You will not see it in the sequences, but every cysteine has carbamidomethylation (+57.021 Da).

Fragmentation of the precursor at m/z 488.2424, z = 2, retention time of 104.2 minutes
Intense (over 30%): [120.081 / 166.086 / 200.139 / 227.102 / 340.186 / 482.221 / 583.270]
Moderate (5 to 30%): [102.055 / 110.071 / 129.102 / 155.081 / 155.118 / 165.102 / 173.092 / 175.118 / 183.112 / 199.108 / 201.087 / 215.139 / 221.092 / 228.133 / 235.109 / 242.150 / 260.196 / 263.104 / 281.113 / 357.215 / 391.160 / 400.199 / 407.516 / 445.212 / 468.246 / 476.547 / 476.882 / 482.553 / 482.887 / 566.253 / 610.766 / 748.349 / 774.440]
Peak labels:
ion	m/z
immonium E	102.055
immonium F	120.081
y1	166.086
internal PE-CO	199.108
a2	200.139
internal PE	227.102
b2	228.133
internal LQ	242.150
y2-H2O	263.104
y2	281.113
internal IPE	340.186
y3-H2O	391.160
internal PELQ	468.246
internal PELQD	583.270
y6	748.349
Best hit: NIPELQDF (0.90)
Chemical formula: C44H66N10O15 | Precursor mass error: -0.7 ppm | Residues the ladder does not order: N1-I2, P3-Q6

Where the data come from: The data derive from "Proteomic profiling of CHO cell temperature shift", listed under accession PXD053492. Material from Cricetulus griseus was analysed. Conditions of this sample: strain: CHO-K1 (monoclonal antibody producing); material: cells; medium: SFM-II; treatment: 37 °C (no shift). Digestion of the proteins employed trypsin. Precursors were fragmented using HCD; instrument: Orbitrap Eclipse.